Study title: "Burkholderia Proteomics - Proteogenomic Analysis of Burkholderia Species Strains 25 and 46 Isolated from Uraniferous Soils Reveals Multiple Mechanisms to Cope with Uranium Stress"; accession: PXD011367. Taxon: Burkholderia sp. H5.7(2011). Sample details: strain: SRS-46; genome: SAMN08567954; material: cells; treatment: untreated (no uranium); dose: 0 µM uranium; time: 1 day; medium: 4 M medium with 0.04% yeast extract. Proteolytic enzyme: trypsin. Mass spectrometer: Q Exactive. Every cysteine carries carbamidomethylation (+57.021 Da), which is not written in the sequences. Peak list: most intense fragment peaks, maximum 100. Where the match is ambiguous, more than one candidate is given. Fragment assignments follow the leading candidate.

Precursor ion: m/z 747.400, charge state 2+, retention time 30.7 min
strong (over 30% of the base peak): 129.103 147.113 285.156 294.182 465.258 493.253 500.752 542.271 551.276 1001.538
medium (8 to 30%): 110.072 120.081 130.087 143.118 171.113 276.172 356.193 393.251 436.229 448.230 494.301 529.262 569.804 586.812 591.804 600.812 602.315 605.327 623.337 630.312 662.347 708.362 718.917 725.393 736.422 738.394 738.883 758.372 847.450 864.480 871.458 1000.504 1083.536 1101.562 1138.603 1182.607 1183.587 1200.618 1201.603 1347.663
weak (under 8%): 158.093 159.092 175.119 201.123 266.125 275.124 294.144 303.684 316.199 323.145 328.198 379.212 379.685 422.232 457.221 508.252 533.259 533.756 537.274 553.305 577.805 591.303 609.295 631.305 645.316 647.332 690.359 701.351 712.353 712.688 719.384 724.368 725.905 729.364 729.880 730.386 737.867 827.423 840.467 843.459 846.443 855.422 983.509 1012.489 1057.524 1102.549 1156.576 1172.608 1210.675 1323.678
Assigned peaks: 110.072 -> Imm-H, 120.081 -> Imm-F, 129.103 -> y1-H2O, 130.087 -> y1-NH3, 143.118 -> a2, 147.113 -> y1, 171.113 -> b2, 201.123 -> internal TV, 266.125 -> internal HQ, 275.124 -> internal HH, 276.172 -> y2-H2O, 285.156 -> b3, 294.182 -> y2, 323.145 -> internal NAH, 328.198 -> a4, 356.193 -> b4, 379.212 -> internal HQL, 379.685 -> b7++, 393.251 -> y3, 436.229 -> b8++, 465.258 -> a5, 493.253 -> b5, 494.301 -> y4, 500.752 -> b9++, 508.252 -> internal HQLE, 542.271 -> b10-H2O++, 551.276 -> b10++, 569.804 -> y9++, 591.804 -> b11-H2O++, 600.812 -> b11++, 602.315 -> a6, 605.327 -> y10++, 623.337 -> y5, 630.312 -> b6, 662.347 -> y11++, 719.384 -> y6-NH3, 736.422 -> y6, 738.394 -> prec-H2O++, 738.883 -> prec-NH3++, 758.372 -> b7, 843.459 -> a8, 847.450 -> y7-NH3, 864.480 -> y7, 871.458 -> b8, 1000.504 -> b9, 1001.538 -> y8, 1083.536 -> b10-H2O, 1101.562 -> b10, 1138.603 -> y9, 1182.607 -> b11-H2O, 1183.587 -> b11-NH3, 1200.618 -> b11, 1323.678 -> y11, 1347.663 -> b12
Call: GINAHHQLETVFK
Reliability: 99%
Modified residues: none
Formula: C67H104N20O19
Cleavages seen: 11 of 12
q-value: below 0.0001
Residues whose order the peaks leave open: G1-I2